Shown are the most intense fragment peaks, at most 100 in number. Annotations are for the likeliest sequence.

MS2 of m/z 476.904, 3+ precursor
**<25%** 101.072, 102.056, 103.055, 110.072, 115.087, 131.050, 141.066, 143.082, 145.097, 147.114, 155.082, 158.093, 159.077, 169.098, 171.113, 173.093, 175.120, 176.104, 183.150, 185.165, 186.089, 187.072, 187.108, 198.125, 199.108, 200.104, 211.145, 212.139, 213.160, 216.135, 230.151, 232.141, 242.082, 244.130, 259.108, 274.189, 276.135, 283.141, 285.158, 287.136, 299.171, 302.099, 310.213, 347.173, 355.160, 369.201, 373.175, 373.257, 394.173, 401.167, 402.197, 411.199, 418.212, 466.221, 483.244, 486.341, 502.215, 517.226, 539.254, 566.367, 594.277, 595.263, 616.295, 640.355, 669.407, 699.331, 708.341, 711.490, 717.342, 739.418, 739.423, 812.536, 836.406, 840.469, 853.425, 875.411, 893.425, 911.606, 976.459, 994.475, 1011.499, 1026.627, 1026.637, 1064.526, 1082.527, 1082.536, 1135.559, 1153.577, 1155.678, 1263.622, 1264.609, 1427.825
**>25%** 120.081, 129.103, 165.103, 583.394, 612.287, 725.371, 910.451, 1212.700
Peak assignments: y1 at 175.12 | y2 at 232.14 | y3 at 369.20 | y4 at 483.24 | y5 at 612.29 | y6 at 725.37 | y7 at 853.43 | y8 at 910.45 | y9 at 1011.50 | y10 at 1082.54 | y11 at 1153.58 | b2 at 276.14 | b3 at 347.17 | b4 at 418.21 | y1-17 at 158.09 | y4-17 at 466.22 | y5-18 at 594.28 | y5-17 at 595.26 | y6-17 at 708.34 | y7-17 at 836.41 | y8-17 at 893.43 | y9-17 at 994.48 | y10-18 at 1064.53 | y11-18 at 1135.56 | y12-18 at 1263.62 | y12-17 at 1264.61 | b2-17 at 259.11 | internal-AAT at 244.13 | internal-TGQ at 287.14 | internal-GQL at 299.17 | Q immonium at 101.07 | E immonium at 102.06 | H immonium at 110.07 | F immonium at 120.08
Match: FQAATGQLENHGR
Estimated confidence: 0.99
Mods: none; Calculated mass: 1427.6906 Da; Explained intensity: 40%; Bonds covered: 11 of 12; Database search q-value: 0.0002; Residues whose order the peaks leave open: F1-Q2

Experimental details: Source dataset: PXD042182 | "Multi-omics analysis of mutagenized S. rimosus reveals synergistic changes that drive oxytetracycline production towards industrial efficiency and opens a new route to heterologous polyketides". The sample originates from Streptomyces rimosus subsp. rimosus. Sample details: material: cells. The proteins underwent trypsin digestion. MS instrument: Q Exactive HF. The software merged each recognised isotope cluster into one peak at charge 1.